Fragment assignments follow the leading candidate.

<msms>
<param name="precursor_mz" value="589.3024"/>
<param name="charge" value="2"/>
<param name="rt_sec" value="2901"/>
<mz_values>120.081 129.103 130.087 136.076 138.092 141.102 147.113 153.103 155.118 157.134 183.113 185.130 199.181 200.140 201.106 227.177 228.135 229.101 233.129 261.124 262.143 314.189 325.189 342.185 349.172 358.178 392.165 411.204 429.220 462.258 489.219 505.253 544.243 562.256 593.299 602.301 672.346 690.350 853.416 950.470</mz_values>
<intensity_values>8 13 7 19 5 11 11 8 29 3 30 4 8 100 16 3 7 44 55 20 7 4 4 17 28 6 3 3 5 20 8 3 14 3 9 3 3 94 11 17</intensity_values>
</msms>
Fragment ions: y1 +K (147.113); y2 +D (262.143); y3 +S (349.172); y4 +I (462.258); y5 +M (593.299); y6 +P (690.350); y7 +Y (853.416); y8 +P (950.470); b2 +NL (228.135); b3 +P (325.189); y1-H2O (129.103); y1-NH3 (130.087); y6-H2O (672.346); a2 (200.140); internal PM-CO (201.106); internal PM (229.101); internal PY-CO (233.129); internal PY (261.124); internal PMI (342.185); internal PYP (358.178); internal YPM (392.165); internal PMIS (429.220); internal PYPM (489.219); internal YPMI (505.253); internal PMISD (544.243); internal PYPMI (602.301); Y immonium (136.076)
Match: NLPYPMISDK (confidence 99%)
Modified residues: none
Molecular formula: C53H84N12O16S
Precursor mass error: +4.5 ppm
Intensity explained: 82%
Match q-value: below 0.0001
Neutral mass: 1176.590 Da

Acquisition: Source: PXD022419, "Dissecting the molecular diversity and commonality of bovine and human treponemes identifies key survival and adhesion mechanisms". Comparative genomics of bovine digital dermatitis treponemes, human treponemes and a bovine gastrointestinal treponeme, supported by shotgun proteomics of the sequenced strains grown in routine culture. Proteomes were used to confirm expression of genes unique to bovine strains, such as the phosphate utilisation cluster and the mannuronic acid sugar pathway. Sample details: material: cell pellet. Digestion protease: trypsin. The experiment used Q Exactive as its mass spectrometer.